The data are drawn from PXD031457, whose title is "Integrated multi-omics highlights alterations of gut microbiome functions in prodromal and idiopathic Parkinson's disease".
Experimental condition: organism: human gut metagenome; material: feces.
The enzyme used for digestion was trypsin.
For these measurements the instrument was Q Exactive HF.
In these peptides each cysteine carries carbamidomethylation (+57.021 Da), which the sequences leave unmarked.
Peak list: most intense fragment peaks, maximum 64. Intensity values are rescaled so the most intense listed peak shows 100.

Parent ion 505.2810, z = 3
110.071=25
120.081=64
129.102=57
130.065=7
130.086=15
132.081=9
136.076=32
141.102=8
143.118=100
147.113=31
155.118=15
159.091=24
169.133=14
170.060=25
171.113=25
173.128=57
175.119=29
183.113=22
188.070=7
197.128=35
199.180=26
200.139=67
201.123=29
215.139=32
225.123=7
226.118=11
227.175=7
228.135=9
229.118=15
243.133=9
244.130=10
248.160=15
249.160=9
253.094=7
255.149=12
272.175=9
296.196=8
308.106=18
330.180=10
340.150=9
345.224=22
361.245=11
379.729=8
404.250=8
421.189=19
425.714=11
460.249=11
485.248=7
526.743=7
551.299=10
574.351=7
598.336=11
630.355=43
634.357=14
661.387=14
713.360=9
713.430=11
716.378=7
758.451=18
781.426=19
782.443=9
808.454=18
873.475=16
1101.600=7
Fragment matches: 143.118 a2; 630.355 y6; 175.119 y1; 171.113 b2; 345.224 y3; 758.451 y7; 873.475 y8; 460.249 y4; 551.299 y10++; 379.729 y7++
Top candidate: GIEIDLDKGIDAVR
Confidence in the match: 99%
Close rivals: n/a
PTMs: none
Calculated mass: 1512.8148 Da
Error: +4.2 ppm
Intensity explained: 23%
Bonds covered: 8 of 13
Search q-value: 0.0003
Precursor neutral mass: 1512.821 Da